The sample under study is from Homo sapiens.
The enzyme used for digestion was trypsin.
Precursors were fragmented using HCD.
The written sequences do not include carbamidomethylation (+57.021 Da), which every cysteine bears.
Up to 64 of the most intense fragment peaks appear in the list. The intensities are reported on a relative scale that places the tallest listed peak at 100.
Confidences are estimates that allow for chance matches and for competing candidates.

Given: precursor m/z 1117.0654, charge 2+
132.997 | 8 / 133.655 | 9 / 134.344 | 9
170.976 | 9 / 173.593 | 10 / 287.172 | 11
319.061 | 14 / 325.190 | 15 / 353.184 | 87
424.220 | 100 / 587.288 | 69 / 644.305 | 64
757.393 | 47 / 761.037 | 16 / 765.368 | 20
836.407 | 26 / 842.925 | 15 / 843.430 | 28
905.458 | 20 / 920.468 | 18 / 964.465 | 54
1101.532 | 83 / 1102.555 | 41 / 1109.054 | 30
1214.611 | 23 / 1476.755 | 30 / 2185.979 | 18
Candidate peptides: {"[Gln->pyro-Glu]-QQLAYGIYVIHQAGNGTFNR": 0.99}
Chemical formula: C101H149N29O29
Monoisotopic mass: 2232.1076 Da
Intensity explained: 75%
Organism: Homo sapiens
Observed mass: 2232.116 Da
Peak annotations: a3 at 325.190 | b3 at 353.184 | b4 at 424.220 | b5 at 587.288 | b6 at 644.305 | b7 at 757.393 | y7 at 765.368 | y8 at 836.407 | y16^2 at 905.458 | b8 at 920.468 | y9 at 964.465 | y10 at 1101.532 | y11 at 1214.611 | y13 at 1476.755